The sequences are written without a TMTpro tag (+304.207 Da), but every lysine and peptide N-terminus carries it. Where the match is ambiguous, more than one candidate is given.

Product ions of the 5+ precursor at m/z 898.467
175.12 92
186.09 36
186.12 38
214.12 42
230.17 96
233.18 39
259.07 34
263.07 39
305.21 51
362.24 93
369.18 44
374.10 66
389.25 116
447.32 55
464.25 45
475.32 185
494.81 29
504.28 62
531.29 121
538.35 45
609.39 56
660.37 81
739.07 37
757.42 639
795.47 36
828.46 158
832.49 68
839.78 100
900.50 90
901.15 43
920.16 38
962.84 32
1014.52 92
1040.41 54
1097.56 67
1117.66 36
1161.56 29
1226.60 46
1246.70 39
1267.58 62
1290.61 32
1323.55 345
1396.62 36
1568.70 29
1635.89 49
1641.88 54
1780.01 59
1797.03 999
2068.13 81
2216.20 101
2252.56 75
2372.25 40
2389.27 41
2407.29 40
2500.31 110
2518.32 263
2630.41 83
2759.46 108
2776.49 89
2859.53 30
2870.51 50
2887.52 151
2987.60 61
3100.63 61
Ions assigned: y1 at 175.12, y3 at 389.25, y4 at 504.28, y6 at 660.37, y7 at 757.42, y8 at 828.46, y10 at 1014.52, y11 at 1161.56, b3^2+ at 494.81, b4 at 1117.66, b5 at 1246.70, b9 at 2068.13, b10^3+ at 739.07, b12 at 2389.27, b13^3+ at 839.78, b14 at 2630.41, b15^3+ at 901.15, b16^3+ at 920.16, b17^3+ at 962.84, y3-H2O^2+ at 186.12, y11-CH4SO at 1097.56, y12-CH4SO at 1226.60, b12-NH3 at 2372.25, b13-NH3 at 2500.31, PGVD internal at 369.18, whole tag at 305.21
Candidate: KNHEEEMKEFSSQLAGQVNVEM[Oxidation]DAAPGVDLTR (firm)
Monoisotopic mass: 4487.2882 Da; Matched intensity: 36%; Cleavages seen: 19 of 31; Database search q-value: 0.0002; Protein's organism: Mus musculus; Precursor neutral mass: 4487.299 Da

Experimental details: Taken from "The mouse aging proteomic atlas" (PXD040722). Source species: Mus musculus. The sample: strain: C57BL/6J; genotype: wild type; mixed in run: ages 6, 15, 24 and 30 months. The digestion used trypsin. The spectra were recorded on Orbitrap Fusion Lumos.